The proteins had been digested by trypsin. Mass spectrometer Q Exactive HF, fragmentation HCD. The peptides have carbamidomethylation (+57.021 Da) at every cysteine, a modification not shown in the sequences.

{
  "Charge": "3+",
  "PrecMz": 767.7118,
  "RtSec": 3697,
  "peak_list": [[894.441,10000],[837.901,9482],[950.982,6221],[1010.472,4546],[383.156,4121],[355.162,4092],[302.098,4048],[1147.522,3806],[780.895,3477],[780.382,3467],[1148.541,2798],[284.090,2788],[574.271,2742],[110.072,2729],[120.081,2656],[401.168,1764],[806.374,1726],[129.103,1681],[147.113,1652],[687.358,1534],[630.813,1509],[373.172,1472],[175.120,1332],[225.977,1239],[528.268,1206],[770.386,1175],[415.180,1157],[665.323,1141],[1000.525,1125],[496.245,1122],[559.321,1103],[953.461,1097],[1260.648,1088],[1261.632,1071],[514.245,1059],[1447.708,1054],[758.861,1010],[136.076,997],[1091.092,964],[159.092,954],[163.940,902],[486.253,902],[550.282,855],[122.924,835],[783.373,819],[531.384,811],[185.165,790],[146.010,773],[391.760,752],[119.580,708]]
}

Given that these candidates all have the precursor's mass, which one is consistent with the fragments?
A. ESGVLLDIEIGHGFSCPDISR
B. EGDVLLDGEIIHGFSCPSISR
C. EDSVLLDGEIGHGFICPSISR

(B)

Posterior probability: 99%
Fragment matches:
- y16 2+, 894.441
- y15 2+, 837.901
- y17 2+, 950.982
- y9, 1010.472
- b4-H2O, 383.156
- b3, 302.098
- y10, 1147.522
- y14 2+, 780.382
- b3-H2O, 284.090
- y10 2+, 574.271
- imm(H), 110.072
- imm(F), 120.081
- b4, 401.168
- y7, 806.374
- y12 2+, 687.358
- y11 2+, 630.813
- a4, 373.172
- y1, 175.120
- int(LDGE), 415.180
- y18 2+, 1000.525
- b5-H2O, 496.245
- y5, 559.321
- y8, 953.461
- b5, 514.245
- a5, 486.253